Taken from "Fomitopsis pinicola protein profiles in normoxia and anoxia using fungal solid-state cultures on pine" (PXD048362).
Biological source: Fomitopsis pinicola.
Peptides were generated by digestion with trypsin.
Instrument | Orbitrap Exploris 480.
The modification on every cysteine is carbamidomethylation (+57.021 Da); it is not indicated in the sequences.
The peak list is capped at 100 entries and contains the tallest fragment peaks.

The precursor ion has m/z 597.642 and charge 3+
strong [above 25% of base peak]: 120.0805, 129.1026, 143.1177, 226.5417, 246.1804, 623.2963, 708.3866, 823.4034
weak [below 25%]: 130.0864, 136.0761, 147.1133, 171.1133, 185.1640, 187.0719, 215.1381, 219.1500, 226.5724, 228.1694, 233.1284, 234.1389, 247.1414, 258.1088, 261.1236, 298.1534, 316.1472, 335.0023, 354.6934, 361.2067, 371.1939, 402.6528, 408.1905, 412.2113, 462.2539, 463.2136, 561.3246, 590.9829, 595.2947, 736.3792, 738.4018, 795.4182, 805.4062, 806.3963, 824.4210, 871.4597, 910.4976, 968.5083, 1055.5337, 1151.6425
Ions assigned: 147.11 y1 +K, 246.18 y2 +V, 361.21 y3 +D, 462.25 y4 +T, 561.32 y5 +V, 708.39 y6 +F, 354.69 y6^2, 871.46 y7 +Y, 968.51 y8 +P, 1055.53 y9 +S, 623.30 b5, 736.38 b6 +I, 823.40 b7 +S, 412.21 b7^2, 129.10 y1-H2O, 130.09 y1-NH3, 228.17 y2-H2O, 805.41 b7-H2O, 806.40 b7-NH3, 595.29 a5, 795.42 a7, 219.15 int. FV-CO, 233.13 int. PY-CO, 247.14 int. FV, 261.12 int. PY, 316.15 int. VTD, 408.19 int. PYF, 120.08 imm. F, 136.08 imm. Y
Candidate: FDRGFISPYFVTDVK (confidence 99%)
Theoretical neutral mass: 1789.9039 Da
Intensity explained: 64%
Bond coverage: 10 of 14
Order taken from the database: F1-F5